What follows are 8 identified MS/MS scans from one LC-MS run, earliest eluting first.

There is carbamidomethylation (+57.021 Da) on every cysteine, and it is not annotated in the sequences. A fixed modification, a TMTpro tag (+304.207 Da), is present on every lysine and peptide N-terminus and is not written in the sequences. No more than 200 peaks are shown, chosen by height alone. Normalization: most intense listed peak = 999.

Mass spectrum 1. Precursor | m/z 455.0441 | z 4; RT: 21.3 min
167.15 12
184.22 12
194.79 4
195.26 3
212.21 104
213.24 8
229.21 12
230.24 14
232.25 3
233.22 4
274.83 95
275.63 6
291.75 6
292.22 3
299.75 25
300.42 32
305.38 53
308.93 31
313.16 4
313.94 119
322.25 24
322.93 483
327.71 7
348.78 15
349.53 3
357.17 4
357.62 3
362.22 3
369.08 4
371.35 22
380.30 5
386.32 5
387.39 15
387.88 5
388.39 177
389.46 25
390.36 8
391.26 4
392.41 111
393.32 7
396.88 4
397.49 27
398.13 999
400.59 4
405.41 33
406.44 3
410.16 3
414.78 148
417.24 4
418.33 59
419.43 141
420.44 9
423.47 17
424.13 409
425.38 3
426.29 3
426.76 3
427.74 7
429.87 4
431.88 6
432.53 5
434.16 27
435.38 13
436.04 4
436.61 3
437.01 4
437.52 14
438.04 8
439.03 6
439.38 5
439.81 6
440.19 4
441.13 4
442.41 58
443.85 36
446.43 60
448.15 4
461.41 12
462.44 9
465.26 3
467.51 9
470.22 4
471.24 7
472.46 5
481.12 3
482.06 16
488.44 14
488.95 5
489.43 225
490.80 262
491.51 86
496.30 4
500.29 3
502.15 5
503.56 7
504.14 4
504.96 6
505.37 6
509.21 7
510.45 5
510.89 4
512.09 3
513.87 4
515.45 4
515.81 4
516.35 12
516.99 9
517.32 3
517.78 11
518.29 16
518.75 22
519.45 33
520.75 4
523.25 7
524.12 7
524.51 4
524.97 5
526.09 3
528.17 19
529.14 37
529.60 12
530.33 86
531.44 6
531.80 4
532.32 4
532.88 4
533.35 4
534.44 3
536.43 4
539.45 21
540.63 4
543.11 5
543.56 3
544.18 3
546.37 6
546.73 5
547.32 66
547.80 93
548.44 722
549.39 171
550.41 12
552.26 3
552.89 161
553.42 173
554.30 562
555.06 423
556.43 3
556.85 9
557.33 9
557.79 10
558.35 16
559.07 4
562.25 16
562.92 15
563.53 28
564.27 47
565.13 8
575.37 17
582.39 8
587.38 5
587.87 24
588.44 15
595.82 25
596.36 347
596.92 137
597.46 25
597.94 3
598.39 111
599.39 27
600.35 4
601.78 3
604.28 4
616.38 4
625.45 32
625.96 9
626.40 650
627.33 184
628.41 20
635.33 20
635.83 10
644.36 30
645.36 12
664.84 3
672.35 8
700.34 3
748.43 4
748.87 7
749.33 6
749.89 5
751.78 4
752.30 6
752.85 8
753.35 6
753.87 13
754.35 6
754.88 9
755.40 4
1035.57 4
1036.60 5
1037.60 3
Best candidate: LAHPNKPK, 0.99
Formula: C65[13C]21H144N16[15N]6O19
Precursor mass error: -1.7 ppm
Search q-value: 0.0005
Order not fixed by the main ion series: P7-K8
Interpreted peaks:
m/z 548.44: y2
m/z 274.83: y2^2
m/z 490.80: y3^2
m/z 547.80: y4^2
m/z 596.36: y5^2
m/z 398.13: y5^3
m/z 443.85: y6^3
m/z 418.33: b1
m/z 489.43: b2
m/z 626.40: b3
m/z 313.94: b3^2
m/z 419.43: b5^2
m/z 424.13: b6^3
m/z 530.33: y2-H2O
m/z 598.39: a3
m/z 531.44: y2-H2O M+1
m/z 549.39: y2 M+1
m/z 627.33: b3 M+1

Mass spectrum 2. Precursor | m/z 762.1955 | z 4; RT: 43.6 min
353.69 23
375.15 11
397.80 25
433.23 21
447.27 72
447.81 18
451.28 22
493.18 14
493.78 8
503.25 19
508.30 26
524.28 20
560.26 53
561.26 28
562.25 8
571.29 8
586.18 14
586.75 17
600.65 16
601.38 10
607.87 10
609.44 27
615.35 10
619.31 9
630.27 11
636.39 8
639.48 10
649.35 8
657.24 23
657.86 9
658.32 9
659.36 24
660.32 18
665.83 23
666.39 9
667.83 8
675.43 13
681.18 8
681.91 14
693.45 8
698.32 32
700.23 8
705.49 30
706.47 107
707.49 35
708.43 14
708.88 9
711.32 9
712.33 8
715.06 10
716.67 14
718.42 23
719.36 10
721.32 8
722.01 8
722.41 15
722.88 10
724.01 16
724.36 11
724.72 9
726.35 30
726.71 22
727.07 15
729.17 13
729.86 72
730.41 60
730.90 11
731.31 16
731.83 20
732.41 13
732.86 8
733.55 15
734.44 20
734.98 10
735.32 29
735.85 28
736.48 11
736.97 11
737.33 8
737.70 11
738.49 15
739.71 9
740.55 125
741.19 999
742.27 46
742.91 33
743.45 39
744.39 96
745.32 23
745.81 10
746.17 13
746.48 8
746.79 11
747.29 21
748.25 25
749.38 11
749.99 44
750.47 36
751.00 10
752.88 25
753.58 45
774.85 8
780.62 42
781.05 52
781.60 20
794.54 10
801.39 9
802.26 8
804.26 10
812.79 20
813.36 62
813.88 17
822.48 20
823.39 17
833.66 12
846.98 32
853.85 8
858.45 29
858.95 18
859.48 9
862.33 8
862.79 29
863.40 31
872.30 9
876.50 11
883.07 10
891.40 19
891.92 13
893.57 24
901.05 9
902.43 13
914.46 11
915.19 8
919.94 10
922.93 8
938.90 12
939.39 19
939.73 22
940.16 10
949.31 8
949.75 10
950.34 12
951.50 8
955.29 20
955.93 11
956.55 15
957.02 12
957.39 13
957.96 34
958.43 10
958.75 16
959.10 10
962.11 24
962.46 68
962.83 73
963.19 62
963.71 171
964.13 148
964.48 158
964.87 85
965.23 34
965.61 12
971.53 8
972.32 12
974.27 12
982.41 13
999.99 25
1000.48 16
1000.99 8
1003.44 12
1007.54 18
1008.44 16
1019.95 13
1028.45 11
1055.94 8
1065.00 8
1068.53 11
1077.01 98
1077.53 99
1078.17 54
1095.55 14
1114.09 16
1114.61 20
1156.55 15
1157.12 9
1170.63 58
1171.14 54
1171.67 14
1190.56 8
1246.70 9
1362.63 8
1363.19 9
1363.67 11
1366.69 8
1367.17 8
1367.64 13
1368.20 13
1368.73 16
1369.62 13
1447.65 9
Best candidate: GKVPGPGEGQQRPSSVGLPTGK, 0.99
Formula: C115[13C]21H228N32[15N]6O39
Precursor mass error: -0.8 ppm
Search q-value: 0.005
Order not fixed by the main ion series: G1-V3, P4-L18
Interpreted peaks:
m/z 451.28: y1
m/z 508.30: y2
m/z 609.44: y3
m/z 706.47: y4
m/z 1077.53: y19^2
m/z 893.57: b3
m/z 1170.63: b18^2
m/z 707.49: y4 M+1

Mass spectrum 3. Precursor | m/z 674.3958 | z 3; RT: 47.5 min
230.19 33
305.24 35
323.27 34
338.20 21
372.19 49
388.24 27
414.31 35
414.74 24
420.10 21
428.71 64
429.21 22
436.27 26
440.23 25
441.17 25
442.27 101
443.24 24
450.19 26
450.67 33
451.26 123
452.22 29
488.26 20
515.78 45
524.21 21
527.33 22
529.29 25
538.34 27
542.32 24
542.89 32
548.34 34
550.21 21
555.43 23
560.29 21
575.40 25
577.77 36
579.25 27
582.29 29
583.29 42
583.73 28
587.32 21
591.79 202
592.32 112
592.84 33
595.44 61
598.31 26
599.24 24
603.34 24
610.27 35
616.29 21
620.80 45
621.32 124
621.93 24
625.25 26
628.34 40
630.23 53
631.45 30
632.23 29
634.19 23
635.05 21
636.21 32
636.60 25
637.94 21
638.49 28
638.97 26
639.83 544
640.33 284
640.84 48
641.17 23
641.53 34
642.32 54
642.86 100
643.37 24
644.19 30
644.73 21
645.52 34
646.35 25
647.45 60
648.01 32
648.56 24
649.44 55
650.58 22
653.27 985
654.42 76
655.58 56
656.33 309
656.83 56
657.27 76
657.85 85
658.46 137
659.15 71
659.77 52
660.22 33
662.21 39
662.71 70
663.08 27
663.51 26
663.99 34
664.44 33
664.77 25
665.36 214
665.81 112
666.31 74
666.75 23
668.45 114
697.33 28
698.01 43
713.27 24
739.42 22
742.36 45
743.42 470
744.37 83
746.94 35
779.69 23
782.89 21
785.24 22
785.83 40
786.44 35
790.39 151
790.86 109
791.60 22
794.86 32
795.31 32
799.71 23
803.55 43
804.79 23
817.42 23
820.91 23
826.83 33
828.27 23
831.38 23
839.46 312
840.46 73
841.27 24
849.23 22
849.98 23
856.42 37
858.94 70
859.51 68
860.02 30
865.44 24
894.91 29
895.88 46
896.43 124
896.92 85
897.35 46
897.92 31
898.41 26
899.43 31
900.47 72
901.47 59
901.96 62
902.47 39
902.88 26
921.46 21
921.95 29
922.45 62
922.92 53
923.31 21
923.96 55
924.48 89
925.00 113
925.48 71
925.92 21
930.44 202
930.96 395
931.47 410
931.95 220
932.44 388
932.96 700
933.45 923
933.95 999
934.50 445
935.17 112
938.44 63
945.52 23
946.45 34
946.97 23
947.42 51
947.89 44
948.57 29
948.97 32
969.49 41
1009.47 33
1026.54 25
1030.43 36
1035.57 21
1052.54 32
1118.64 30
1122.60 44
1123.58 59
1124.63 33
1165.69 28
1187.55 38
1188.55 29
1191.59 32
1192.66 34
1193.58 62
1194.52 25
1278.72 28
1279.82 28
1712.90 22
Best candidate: HSVDLIGRPFGSK, 0.99
Formula: C79[13C]14H151N21[15N]4O24
Precursor mass error: -2.9 ppm
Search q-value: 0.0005
Order not fixed by the main ion series: P9-F10
Interpreted peaks:
m/z 451.26: y1
m/z 538.34: y2
m/z 595.44: y3
m/z 839.46: y5
m/z 1052.54: y7
m/z 1278.72: y9
m/z 639.83: y9^2
m/z 790.39: y12^2
m/z 442.27: b1
m/z 529.29: b2
m/z 628.34: b3
m/z 743.42: b4
m/z 856.42: b5
m/z 969.49: b6
m/z 1026.54: b7
m/z 591.79: b8^2
m/z 668.45: prec-H2O^3
m/z 443.24: b1 M+1
m/z 452.22: y1 M+1
m/z 744.37: b4 M+1
m/z 840.46: y5 M+1

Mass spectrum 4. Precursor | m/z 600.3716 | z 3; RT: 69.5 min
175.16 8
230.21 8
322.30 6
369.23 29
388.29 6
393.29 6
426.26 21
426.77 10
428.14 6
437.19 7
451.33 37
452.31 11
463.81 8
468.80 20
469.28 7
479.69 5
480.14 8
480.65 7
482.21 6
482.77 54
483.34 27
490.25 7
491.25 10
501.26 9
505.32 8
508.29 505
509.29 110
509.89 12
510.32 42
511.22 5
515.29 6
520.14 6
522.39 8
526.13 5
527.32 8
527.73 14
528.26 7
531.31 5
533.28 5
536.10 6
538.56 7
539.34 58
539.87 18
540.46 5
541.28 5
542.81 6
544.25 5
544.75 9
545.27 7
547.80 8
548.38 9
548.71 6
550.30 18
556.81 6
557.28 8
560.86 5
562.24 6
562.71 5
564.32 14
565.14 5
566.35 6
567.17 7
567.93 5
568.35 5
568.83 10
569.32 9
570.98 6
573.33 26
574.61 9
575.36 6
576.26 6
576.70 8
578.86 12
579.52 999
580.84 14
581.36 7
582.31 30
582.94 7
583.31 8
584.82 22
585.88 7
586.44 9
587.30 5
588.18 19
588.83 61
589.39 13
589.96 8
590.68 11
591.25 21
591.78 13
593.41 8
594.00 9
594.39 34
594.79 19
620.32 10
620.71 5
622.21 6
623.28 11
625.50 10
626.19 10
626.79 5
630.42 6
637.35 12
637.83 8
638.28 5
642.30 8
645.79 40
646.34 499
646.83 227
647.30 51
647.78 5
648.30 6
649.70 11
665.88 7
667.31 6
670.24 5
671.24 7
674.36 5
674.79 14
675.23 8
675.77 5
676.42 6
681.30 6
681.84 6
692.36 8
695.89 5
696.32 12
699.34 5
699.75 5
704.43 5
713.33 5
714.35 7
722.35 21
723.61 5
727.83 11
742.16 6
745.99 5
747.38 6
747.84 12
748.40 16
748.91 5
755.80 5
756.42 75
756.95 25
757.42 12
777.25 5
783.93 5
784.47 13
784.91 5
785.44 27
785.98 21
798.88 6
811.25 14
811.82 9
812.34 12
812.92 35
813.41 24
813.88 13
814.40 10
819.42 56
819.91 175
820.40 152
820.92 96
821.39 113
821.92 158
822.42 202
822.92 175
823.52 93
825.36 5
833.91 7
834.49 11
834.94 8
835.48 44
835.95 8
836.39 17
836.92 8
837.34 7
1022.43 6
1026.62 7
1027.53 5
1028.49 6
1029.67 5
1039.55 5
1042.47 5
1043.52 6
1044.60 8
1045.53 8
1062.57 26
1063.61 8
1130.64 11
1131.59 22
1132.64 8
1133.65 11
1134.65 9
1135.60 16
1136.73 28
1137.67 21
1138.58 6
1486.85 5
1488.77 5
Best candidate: KNILVDYGLR, 0.99
Formula: C70[13C]14H141N17[15N]4O21
Precursor mass error: -1.8 ppm
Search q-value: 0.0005
Order not fixed by the main ion series: Y7-G8
Interpreted peaks:
m/z 508.29: y4
m/z 722.35: y6
m/z 835.48: y7
m/z 1062.57: y9
m/z 369.23: b1^2
m/z 426.26: b2^2
m/z 482.77: b3^2
m/z 539.34: b4^2
m/z 588.83: b5^2
m/z 646.34: b6^2
m/z 756.42: b8^2
m/z 812.92: b9^2
m/z 594.39: prec-H2O^3
m/z 509.29: y4 M+1
m/z 1063.61: y9 M+1

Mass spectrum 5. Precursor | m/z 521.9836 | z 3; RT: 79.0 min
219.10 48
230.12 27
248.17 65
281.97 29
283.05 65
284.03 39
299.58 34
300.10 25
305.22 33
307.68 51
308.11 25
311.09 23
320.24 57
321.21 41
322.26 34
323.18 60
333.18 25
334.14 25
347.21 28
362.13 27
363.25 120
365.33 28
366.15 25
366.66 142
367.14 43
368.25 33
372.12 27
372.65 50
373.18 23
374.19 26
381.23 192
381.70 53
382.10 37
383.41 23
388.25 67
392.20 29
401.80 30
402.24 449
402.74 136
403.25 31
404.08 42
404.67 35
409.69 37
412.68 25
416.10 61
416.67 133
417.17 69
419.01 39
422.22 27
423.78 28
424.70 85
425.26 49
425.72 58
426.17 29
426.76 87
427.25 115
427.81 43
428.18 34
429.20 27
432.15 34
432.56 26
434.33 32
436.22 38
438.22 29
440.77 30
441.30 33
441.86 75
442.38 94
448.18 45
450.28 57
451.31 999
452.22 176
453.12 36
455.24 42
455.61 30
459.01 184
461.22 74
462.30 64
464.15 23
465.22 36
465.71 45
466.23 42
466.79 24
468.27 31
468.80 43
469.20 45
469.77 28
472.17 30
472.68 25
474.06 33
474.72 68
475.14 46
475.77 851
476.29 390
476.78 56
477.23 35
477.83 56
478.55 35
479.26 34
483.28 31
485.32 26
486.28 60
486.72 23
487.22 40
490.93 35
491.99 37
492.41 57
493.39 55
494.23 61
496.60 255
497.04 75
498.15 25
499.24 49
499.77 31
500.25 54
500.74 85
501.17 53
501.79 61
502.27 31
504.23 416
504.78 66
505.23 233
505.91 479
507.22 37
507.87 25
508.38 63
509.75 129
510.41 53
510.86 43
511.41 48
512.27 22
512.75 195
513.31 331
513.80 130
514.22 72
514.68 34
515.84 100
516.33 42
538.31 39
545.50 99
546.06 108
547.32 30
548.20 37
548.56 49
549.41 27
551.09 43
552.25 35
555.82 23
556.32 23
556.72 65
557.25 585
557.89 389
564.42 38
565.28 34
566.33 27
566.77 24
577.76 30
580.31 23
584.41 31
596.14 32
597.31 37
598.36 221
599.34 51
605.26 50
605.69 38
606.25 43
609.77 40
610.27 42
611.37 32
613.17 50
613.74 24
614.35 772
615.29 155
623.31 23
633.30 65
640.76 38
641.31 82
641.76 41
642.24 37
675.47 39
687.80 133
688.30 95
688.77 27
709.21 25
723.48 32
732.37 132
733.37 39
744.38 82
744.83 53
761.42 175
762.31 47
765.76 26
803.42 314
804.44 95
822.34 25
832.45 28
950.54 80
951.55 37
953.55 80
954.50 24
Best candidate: QSLVAFYK, 0.99
Formula: C62[13C]14H120N12[15N]4O18
Precursor mass error: -1.8 ppm
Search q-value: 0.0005
Order not fixed by the main ion series: Q1-V4
Interpreted peaks:
m/z 451.31: y1
m/z 614.35: y2
m/z 761.42: y3
m/z 381.23: y3^2
m/z 832.45: y4
m/z 416.67: y4^2
m/z 732.37: b4
m/z 366.66: b4^2
m/z 803.42: b5
m/z 402.24: b5^2
m/z 950.54: b6
m/z 475.77: b6^2
m/z 557.25: b7^2
m/z 744.38: y3-NH3
m/z 452.22: y1 M+1
m/z 615.29: y2 M+1
m/z 733.37: b4 M+1
m/z 762.31: y3 M+1
m/z 804.44: b5 M+1
m/z 951.55: b6 M+1

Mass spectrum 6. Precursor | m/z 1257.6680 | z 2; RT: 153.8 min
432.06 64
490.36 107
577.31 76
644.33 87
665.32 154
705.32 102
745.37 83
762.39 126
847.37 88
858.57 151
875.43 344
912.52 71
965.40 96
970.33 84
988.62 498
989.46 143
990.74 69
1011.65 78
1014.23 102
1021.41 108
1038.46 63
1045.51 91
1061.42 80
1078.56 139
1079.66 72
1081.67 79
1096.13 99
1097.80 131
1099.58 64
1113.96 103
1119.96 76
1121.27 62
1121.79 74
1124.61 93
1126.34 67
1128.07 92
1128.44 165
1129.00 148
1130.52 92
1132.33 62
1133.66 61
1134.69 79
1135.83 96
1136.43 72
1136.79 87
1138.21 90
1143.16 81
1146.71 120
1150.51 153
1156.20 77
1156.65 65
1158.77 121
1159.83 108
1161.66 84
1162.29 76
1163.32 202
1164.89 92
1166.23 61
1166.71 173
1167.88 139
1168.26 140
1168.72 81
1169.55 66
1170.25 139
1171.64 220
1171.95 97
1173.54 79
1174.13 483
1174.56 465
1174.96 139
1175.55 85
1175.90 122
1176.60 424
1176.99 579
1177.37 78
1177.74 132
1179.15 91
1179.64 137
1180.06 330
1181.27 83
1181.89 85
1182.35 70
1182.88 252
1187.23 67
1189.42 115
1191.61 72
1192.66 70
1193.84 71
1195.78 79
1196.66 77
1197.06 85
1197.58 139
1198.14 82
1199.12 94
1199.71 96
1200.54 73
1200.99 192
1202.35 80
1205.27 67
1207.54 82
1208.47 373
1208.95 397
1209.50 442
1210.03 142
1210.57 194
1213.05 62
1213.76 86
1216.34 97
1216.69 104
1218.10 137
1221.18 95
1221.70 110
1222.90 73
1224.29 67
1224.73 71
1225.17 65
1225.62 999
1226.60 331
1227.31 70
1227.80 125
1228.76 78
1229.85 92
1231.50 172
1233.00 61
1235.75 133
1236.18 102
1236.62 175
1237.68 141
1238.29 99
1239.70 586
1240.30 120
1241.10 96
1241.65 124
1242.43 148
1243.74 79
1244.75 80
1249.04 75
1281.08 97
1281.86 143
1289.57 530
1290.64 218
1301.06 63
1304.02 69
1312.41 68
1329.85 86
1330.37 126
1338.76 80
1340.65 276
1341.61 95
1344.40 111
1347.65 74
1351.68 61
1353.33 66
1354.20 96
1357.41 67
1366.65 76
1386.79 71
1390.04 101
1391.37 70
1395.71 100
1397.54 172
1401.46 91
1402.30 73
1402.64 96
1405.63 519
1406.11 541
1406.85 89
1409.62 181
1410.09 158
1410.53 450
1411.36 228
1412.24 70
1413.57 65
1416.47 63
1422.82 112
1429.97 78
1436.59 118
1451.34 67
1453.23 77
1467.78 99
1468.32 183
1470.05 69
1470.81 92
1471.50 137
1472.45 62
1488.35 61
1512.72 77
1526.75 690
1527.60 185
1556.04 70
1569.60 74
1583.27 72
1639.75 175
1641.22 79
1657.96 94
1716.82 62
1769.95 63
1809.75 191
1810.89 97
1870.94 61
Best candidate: GQSQGLIWDFGYLTLVEQR, 0.99
Formula: C109[13C]7H177N27[15N]2O33
Precursor mass error: -1.0 ppm
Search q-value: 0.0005
Order not fixed by the main ion series: G1-Q2, L15-V16, E17-R19
Interpreted peaks:
m/z 432.06: y3
m/z 644.33: y5
m/z 858.57: y7
m/z 1021.41: y8
m/z 1078.56: y9
m/z 1225.62: y10
m/z 1340.65: y11
m/z 1526.75: y12
m/z 490.36: b2
m/z 577.31: b3
m/z 705.32: b4
m/z 762.39: b5
m/z 875.43: b6
m/z 988.62: b7
m/z 1174.56: b8
m/z 1289.57: b9
m/z 1769.95: b13
m/z 1870.94: b14
m/z 1156.65: b8-H2O
m/z 1146.71: a8
m/z 745.37: y6 or b5-NH3
m/z 1639.75: y13 or b12-NH3
m/z 989.46: b7 M+1
m/z 1079.66: y9 M+1
m/z 1226.60: y10 M+1
m/z 1290.64: b9 M+1
m/z 1341.61: y11 M+1
m/z 1527.60: y12 M+1

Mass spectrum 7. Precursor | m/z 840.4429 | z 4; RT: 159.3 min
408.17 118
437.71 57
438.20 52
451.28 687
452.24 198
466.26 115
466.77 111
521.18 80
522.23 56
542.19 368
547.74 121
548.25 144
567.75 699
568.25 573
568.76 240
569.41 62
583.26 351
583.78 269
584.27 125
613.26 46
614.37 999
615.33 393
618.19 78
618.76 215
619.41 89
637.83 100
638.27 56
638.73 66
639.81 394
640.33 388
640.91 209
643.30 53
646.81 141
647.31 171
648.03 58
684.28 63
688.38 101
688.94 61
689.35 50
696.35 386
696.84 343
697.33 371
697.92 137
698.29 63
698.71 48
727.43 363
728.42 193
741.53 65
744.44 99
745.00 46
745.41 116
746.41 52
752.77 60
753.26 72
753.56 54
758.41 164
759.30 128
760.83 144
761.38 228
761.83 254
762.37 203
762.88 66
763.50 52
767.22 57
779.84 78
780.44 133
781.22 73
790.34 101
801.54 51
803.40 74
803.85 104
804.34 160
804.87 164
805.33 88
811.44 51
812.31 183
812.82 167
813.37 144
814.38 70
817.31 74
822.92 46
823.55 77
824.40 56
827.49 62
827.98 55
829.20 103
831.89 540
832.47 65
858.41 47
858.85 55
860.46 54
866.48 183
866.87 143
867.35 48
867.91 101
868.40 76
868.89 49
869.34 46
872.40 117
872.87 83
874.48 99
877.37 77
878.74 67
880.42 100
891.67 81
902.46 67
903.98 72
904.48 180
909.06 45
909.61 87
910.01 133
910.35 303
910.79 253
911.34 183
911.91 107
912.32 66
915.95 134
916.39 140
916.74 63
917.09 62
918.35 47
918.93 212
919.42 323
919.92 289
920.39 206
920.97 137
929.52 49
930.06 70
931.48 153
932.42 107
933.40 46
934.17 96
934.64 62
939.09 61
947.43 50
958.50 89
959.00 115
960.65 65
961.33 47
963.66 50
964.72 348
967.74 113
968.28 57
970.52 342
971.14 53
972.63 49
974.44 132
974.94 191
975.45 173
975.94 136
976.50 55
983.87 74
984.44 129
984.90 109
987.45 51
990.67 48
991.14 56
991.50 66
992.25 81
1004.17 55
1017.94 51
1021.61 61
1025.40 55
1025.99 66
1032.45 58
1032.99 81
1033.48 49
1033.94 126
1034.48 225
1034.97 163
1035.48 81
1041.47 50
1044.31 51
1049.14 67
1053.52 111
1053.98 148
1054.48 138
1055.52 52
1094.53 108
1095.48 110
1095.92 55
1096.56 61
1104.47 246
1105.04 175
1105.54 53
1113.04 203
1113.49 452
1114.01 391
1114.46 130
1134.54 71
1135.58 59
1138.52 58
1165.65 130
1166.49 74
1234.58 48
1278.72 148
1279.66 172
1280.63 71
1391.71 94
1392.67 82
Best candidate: AQQLWYAIIESQTETGTPYM(ox)LYK, 0.99
Formula: C142[13C]14H238N30[15N]4O45S
Precursor mass error: -0.8 ppm
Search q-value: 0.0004
Order not fixed by the main ion series: A1-L4, S11-Q12, E14-T17, P18-Y19
Interpreted peaks:
m/z 451.28: y1
m/z 614.37: y2
m/z 727.43: y3
m/z 874.48: y4
m/z 1134.54: y6
m/z 567.75: y6^2
m/z 812.31: y11^2
m/z 919.92: y13^2
m/z 984.44: y14^2
m/z 745.41: b4
m/z 931.48: b5
m/z 1094.53: b6
m/z 1165.65: b7
m/z 1278.72: b8
m/z 1391.71: b9
m/z 919.42: b13^2
m/z 1113.49: b17^2
m/z 452.24: y1 M+1
m/z 615.33: y2 M+1
m/z 728.42: y3 M+1
m/z 746.41: b4 M+1
m/z 932.42: b5 M+1
m/z 1135.58: y6 M+1
m/z 1166.49: b7 M+1
m/z 1392.67: b9 M+1

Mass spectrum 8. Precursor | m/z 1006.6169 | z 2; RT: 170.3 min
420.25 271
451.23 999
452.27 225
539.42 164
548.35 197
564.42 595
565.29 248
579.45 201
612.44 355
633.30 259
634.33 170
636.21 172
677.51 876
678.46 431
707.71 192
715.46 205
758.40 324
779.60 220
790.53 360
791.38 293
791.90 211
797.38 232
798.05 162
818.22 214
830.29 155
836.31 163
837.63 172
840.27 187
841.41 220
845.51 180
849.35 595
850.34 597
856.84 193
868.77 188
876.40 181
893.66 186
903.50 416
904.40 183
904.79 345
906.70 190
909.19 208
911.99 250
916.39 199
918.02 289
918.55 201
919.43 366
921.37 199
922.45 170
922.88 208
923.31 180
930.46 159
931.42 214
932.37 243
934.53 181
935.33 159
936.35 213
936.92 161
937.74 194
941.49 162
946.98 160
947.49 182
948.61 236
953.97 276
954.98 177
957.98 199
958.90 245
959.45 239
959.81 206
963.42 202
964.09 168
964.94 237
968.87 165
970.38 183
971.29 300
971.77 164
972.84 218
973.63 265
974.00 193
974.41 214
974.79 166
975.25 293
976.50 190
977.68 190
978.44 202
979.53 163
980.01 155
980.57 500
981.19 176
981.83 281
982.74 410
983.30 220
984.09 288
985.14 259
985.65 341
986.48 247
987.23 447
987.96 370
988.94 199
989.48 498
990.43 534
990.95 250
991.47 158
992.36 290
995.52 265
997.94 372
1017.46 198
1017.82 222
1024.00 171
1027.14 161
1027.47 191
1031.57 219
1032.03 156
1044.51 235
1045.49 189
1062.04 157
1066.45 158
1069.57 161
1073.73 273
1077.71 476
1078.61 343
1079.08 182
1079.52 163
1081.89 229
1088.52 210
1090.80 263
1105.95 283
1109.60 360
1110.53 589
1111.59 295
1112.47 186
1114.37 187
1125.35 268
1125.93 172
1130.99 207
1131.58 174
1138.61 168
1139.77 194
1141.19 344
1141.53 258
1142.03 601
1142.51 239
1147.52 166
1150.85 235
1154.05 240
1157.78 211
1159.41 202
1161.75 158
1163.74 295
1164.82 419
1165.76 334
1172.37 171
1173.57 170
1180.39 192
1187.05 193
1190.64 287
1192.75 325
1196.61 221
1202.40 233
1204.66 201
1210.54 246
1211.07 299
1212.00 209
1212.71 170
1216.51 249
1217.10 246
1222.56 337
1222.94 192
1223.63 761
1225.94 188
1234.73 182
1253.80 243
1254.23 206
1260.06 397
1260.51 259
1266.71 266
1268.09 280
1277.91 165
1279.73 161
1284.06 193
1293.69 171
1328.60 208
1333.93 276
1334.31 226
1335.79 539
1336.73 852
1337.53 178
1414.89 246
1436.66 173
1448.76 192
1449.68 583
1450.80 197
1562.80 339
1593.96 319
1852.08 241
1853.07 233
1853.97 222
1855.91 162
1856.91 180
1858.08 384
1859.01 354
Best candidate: DVNTDFLLILLK, 0.99
Formula: C82[13C]14H160N16[15N]4O25
Precursor mass error: -1.1 ppm
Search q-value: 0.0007
Order not fixed by the main ion series: V2-N3, T4-D5, F6-L7
Interpreted peaks:
m/z 451.23: y1
m/z 564.42: y2
m/z 677.51: y3
m/z 790.53: y4
m/z 903.50: y5
m/z 1163.74: y7
m/z 420.25: b1
m/z 633.30: b3
m/z 849.35: b5
m/z 1109.60: b7
m/z 1222.56: b8
m/z 1335.79: b9
m/z 1448.76: b10
m/z 978.44: b6-H2O
m/z 1204.66: b8-H2O
m/z 997.94: prec-H2O^2
m/z 452.27: y1 M+1
m/z 565.29: y2 M+1
m/z 678.46: y3 M+1
m/z 904.40: y5 M+1

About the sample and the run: The sample under study is from Homo sapiens. Experimental condition: strain: Ramos; material: cells; extract: streptavidin enrichment of probe-labelled proteins (protein-directed ABPP); method: TMT multiplex, MS3, Orbitrap; multiplexed conditions: DMSO or competitors FWG-1A, FWG-1B, FWG-2A, FWG-2B (50 µM, 3 h) followed by alkyne probes FWG-3A, FWG-3B, FWG-4A, FWG-4B (10 µM, 1 h); fraction: 10. Proteins were subjected to digestion with trypsin. Frag. method: CID. Fragment m/z values are accurate only to about 0.5.